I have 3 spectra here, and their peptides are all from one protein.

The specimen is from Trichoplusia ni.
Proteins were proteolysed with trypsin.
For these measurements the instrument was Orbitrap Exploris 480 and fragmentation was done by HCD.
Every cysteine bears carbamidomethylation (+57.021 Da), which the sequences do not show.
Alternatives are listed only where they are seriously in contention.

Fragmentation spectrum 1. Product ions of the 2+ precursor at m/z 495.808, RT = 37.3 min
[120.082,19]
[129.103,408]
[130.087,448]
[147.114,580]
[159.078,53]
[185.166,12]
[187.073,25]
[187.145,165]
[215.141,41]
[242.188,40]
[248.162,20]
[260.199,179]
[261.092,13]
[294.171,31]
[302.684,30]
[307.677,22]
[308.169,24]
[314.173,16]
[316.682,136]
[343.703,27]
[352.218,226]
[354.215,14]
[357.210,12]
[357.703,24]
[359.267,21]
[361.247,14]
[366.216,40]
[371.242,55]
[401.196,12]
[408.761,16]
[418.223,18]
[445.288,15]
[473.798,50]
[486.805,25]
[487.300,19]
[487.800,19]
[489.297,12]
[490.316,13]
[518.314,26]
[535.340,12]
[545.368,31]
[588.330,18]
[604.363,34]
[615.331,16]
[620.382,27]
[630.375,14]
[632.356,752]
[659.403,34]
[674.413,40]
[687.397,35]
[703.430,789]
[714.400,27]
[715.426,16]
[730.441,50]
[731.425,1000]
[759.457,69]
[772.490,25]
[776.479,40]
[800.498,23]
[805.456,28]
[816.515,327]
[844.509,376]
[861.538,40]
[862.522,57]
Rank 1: TIRFNVLK, 99%
Marked peaks: imm(F) at 120.08; y1-H2O+ at 129.10; y1-NH3+ at 130.09; y1+ at 147.11; a2+ at 187.15; b2+ at 215.14; y2-H2O+ at 242.19; y2+ at 260.20; b5-H2O++ at 307.68; b5-NH3++ at 308.17; b5++ at 316.68; b3-NH3+ at 354.22; b6-H2O++ at 357.21; b6-NH3++ at 357.70; y3+ at 359.27; b6++ at 366.22; b3+ at 371.24; int(RFN) at 418.22; y7++ at 445.29; prec-H2O++ at 486.81; prec-NH3++ at 487.30; prec-NH3++ isotope at 487.80; a4+ at 490.32; b4+ at 518.31; a5+ at 604.36; b5-NH3+ at 615.33; y5+ at 620.38; b5+ at 632.36; a6+ at 703.43; b6-NH3+ at 714.40; b6+ at 731.43; y6-NH3+ at 759.46; y6+ at 776.48; a7+ at 816.52; b7+ at 844.51

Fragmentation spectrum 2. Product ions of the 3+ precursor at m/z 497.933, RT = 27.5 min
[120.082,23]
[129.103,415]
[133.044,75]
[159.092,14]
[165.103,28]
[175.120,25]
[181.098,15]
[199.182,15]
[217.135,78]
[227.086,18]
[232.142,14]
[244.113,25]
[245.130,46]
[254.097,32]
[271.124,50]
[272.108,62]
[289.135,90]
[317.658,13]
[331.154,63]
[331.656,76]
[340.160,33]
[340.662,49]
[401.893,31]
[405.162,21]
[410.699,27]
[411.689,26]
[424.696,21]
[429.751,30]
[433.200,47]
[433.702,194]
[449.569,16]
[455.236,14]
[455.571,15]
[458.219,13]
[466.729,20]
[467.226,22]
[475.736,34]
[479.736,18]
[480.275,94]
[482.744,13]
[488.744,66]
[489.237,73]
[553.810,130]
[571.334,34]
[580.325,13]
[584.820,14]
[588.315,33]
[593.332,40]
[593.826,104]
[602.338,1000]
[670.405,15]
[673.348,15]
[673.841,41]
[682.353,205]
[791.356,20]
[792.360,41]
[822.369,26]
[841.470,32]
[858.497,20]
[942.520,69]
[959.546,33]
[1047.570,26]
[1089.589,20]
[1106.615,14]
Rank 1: KCPFTGNVSIRGR, 99%
Marked peaks: imm(F) at 120.08; imm(C(cam)) at 133.04; y1+ at 175.12; int(PF-CO) at 217.14; y2+ at 232.14; int(PF) at 245.13; b2-H2O+ at 271.12; b2-NH3+ at 272.11; b2+ at 289.14; b5++ at 317.66; y11+++ at 401.89; int(CPF) at 405.16; y8++ at 429.75; y12+++ at 455.24; y12+++ isotope at 455.57; y9++ at 480.28; y10++ at 553.81; y5-NH3+ at 571.33; y11-H2O++ at 593.33; y11-NH3++ at 593.83; y11++ at 602.34; y6-NH3+ at 670.41; y12-H2O++ at 673.35; y12-NH3++ at 673.84; y12++ at 682.35; y8-NH3+ at 841.47; y8+ at 858.50; y9-NH3+ at 942.52; y9+ at 959.55; y10-NH3+ at 1089.59; y10+ at 1106.62

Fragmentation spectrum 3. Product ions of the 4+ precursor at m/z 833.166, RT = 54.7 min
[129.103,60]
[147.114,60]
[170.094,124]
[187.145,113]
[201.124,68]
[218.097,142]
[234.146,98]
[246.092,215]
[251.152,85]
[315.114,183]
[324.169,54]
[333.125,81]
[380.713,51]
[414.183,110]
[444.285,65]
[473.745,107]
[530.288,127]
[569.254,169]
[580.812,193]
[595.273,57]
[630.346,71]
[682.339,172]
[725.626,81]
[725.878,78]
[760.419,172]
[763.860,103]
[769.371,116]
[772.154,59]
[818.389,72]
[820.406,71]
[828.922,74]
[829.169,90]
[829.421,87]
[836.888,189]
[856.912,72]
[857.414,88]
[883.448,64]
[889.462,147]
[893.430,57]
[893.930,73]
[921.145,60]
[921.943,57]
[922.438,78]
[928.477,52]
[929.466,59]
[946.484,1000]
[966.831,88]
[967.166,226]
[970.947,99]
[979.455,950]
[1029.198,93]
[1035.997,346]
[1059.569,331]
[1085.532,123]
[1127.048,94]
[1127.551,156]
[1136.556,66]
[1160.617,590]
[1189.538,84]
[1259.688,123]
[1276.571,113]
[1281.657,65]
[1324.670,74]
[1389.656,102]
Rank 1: NMSVHLSPCFRDVELGDIVTIGECRPLSK, 99%
Marked peaks: y1-H2O+ at 129.10; y1+ at 147.11; int(LS) at 201.12; a2+ at 218.10; y2+ at 234.15; b2+ at 246.09; int(HL) at 251.15; b3-H2O+ at 315.11; int(SVH) at 324.17; b3+ at 333.13; y6++ at 380.71; b4-H2O+ at 414.18; y4+ at 444.29; y8++ at 473.75; y9++ at 530.29; b5+ at 569.25; y10++ at 580.81; y11++ at 630.35; b6+ at 682.34; y6+ at 760.42; b13-NH3++ at 763.86; b7+ at 769.37; prec-NH3++++ at 828.92; prec-NH3++++ isotope at 829.17; prec-NH3++++ 2nd isotope at 829.42; b14++ at 836.89; y23+++ at 883.45; y7+ at 889.46; b15++ at 893.43; b15++ isotope at 893.93; y24+++ at 921.15; b16++ at 921.94; b16++ isotope at 922.44; y8-H2O+ at 928.48; y8+ at 946.48; y25+++ at 966.83; y25+++ isotope at 967.17; b17-NH3++ at 970.95; b17++ at 979.46; b18++ at 1036.00; y9+ at 1059.57; b19++ at 1085.53; b20-H2O++ at 1127.05; b20-NH3++ at 1127.55; y10+ at 1160.62; y11+ at 1259.69; y23++ at 1324.67

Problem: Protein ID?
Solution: Small ribosomal subunit protein uS17 (LOC113499276, A0A7E5W4F0).

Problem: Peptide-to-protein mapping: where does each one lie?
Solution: KCPFTGNVSIRGR (57-69), NMSVHLSPCFRDVELGDIVTIGECRPLSK (106-134), TIRFNVLK (135-142).

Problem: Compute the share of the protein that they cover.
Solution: Together they cover 50 out of 156 residues (32%).